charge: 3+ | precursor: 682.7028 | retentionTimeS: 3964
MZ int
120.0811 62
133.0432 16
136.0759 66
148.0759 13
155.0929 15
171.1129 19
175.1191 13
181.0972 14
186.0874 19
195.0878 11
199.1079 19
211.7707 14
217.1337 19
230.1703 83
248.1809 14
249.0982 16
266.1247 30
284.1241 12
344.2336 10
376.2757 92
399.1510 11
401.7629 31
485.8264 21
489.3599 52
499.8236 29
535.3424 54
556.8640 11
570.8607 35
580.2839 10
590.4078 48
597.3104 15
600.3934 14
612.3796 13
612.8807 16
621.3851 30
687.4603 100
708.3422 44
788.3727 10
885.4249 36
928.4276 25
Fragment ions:
m/z 120.08: imm(F)
m/z 136.08: imm(Y)
m/z 171.11: int LG
m/z 181.10: int PT-H2O
m/z 186.09: int GQ
m/z 199.11: int PT
m/z 230.17: cleaved tag
m/z 249.10: b2-NH3
m/z 266.12: b2
m/z 344.23: y4++
m/z 376.28: y1
m/z 489.36: y2
m/z 580.28: b6
m/z 590.41: y3
m/z 687.46: y4
m/z 708.34: b7
m/z 928.43: b9
Candidate: HQSLGGQYGVQGFPTIK(+229.16)
Reliability: 99%
Bond coverage: 8 of 16
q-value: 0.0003
Protein: Protein disulfide-isomerase A6 (Pdia6, Q922R8)
Taxon: Mus musculus
Measured neutral mass: 2045.087 Da

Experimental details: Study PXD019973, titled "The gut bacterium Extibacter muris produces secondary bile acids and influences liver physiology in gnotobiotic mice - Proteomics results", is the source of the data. Sample origin: Mus musculus. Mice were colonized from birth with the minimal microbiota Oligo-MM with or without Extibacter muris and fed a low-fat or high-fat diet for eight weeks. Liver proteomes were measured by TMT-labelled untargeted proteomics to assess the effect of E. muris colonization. Conditions of this sample: material: liver. Proteolysis was carried out with trypsin. Analysis was carried out on Q Exactive HF.